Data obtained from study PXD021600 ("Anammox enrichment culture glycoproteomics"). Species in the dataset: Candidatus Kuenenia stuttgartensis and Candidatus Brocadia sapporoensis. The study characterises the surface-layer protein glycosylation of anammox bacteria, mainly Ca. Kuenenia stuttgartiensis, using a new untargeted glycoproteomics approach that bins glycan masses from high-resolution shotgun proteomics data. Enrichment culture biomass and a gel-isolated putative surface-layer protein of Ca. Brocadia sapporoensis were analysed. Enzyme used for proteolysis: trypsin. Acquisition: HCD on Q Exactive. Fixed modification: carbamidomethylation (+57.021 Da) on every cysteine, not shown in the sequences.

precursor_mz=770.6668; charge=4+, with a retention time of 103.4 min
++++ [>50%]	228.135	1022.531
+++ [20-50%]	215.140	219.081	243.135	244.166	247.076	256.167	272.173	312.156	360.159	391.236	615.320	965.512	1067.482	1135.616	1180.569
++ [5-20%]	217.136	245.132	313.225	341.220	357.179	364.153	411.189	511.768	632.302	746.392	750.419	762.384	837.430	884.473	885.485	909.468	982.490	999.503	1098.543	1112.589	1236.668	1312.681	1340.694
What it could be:
* GGLIEVDMGTPLRDIIYTIGGGTSSGKPFK (confidence 90%)
Formula: C137H223N35O43S | Calculated mass: 3078.6060 Da | Explained intensity: 34% | Bond coverage: 8 of 29 | From protein: NADP-reducing hydrogenase subunit HndC (nuoF, Q1PW49) | Organism: Kuenenia stuttgartiensis | Neutral mass: 3078.638 Da | Residues the ladder does not order: G1-L3, E5-Y17, G21-T23, S24-K27, P28-K30
Identified fragments:
  228.135 b3
  313.225 a4
  341.220 b4
  391.236 y3
  511.768 y11(2+)
  750.419 y7
  965.512 y10
  1022.531 y11
  1135.616 y12
  1236.668 y13